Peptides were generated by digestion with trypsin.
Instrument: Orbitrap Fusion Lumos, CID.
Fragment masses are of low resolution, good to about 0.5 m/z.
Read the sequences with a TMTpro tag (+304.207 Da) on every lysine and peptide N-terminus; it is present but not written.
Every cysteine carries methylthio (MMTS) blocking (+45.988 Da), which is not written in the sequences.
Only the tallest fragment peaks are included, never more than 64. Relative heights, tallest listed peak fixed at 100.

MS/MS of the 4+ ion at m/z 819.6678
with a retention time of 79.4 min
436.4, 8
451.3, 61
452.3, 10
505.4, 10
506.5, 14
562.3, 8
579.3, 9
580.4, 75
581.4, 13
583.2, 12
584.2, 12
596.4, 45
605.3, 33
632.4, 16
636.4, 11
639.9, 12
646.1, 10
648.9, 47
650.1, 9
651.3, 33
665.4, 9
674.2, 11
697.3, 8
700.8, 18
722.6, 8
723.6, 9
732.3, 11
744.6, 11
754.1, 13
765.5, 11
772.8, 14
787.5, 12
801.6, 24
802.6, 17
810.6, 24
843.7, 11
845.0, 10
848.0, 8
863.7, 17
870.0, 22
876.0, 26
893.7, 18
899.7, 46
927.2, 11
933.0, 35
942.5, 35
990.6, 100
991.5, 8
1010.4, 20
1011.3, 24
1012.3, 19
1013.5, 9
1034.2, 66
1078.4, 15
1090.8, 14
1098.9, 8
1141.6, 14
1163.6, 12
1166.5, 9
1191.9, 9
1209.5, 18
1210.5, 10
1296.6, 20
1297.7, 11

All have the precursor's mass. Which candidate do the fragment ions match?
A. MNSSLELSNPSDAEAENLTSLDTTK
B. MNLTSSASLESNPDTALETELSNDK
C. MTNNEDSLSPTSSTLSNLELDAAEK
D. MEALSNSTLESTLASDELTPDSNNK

Result: C, MTNNEDSLSPTSSTLSNLELDAAEK. Counting the matched b and y ions gives 6 for A, 6 for B, 16 for C and 6 for D.

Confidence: 0.99
Peak assignments:
451.3,y1+
452.3,y1+ isotope
562.3,y2-H2O+
580.4,y2+
581.4,y2+ isotope
605.3,b8++
648.9,b9++
651.3,y3+ or b3+
697.3,y10++ or b10++
754.1,y11++
848.0,y13++
933.0,b15-H2O++ or y15-H2O++
990.6,y16++
1034.2,y17++
1090.8,y18++
1098.9,b18++
1163.6,b19++
1191.9,y20++
1209.5,b8+
1210.5,b8+ isotope
1296.6,b9+
1297.7,b9+ isotope